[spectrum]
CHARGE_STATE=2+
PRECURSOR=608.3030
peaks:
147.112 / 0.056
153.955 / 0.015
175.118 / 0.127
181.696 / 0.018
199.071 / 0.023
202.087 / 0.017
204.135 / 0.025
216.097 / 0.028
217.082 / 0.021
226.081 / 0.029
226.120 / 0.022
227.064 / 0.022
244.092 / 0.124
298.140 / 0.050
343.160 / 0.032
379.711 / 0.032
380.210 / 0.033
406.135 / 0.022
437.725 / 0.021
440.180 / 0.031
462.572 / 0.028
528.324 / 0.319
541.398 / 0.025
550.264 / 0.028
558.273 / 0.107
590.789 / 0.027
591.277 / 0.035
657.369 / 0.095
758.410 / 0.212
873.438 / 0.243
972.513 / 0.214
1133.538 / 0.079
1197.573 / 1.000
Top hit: QDVDTEPQKR
How sure: firm
Could also be: -
Mods: none; Chemical formula: C49H82N16O20; Calculated monoisotopic mass: 1214.5891 Da; Precursor error: +1.9 ppm; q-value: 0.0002; Protein: Zinc finger CCCH domain-containing protein 13 (ZC3H13, Q5T200); Location: 94-103; Species: Homo sapiens; Observed mass: 1214.591 Da
Annotated peaks: y1 175.118; internal-DT-H2O 199.071; a2 216.097; internal-DT 217.082; b2-H2O 226.081; internal-PQ 226.120; b2-NH3 227.064; b2 244.092; b3 343.160; y6²⁺ 379.711; b4-H2O 440.180; y4 528.324; y5 657.369; y6 758.410; y7 873.438; y8 972.513

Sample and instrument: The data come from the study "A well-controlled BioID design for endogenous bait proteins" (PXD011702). The sample comes from Homo sapiens. The sample: strain: HCT116; material: cells; treatment: doxorubicin and biotin; dose: doxorubicin 1 µM; biotin 50 µM; time: 24 h; medium: McCoy's 5A with dialyzed FBS; extract: streptavidin enrichment of biotinylated proteins. The proteins were cleaved with trypsin. Source instrument: Q Exactive. These are deconvoluted peaks, so an ion of higher charge, the precursor included, can appear at its 1+ m/z.